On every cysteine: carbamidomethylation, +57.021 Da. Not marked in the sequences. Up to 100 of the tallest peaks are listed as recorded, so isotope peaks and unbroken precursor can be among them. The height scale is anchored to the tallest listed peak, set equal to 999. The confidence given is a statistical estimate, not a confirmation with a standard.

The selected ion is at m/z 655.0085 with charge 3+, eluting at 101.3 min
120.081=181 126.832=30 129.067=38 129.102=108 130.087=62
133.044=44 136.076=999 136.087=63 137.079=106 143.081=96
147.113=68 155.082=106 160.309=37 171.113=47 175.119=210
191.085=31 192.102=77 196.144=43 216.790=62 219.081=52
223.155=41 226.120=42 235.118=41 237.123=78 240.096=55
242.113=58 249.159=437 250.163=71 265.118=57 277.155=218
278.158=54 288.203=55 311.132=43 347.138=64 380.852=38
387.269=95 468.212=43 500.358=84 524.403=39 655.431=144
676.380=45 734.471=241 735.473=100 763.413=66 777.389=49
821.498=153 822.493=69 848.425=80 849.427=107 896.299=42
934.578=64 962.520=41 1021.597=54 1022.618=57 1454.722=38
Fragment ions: 136.076 Imm-Y; 249.159 a2; 734.471 y6; 277.155 b2; 175.119 y1; 821.498 y7; 155.082 PG internal; 137.079 Imm-Y isotope; 735.473 y6 isotope; 387.269 y3; 500.358 y4; 237.123 YT-28 internal; 250.163 a2 isotope; 934.578 y8; 242.113 PGS internal; 265.118 YT internal; 288.203 y2; 1021.597 y9; 278.158 b2 isotope; 133.044 Imm-C(cam); 235.118 PH internal
Top hit: LYYTPGSCSLSPHIVLR [very high, 99%]
Mods: only the fixed ones
Elemental formula: C89H139N23O25S
Precursor error: +0.2 ppm
Matched intensity: 61%
Bonds covered: 9 of 16
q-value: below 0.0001
Measured neutral mass: 1962.004 Da
Order taken from the database: L1-Y2, Y3-C8, P12-H13

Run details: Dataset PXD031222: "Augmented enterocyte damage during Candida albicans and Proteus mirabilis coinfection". The study's record names Candida albicans and Proteus mirabilis HI4320. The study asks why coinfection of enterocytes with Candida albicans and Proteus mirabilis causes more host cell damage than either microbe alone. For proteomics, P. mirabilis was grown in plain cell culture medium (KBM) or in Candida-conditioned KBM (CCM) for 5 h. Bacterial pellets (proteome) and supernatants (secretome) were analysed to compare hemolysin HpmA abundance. Sample conditions: strain: HI4320; medium: KBM cell culture medium; treatment: none (unconditioned medium); time: 5 h. Enzymatic digestion was performed using trypsin. The data come from Q Exactive HF.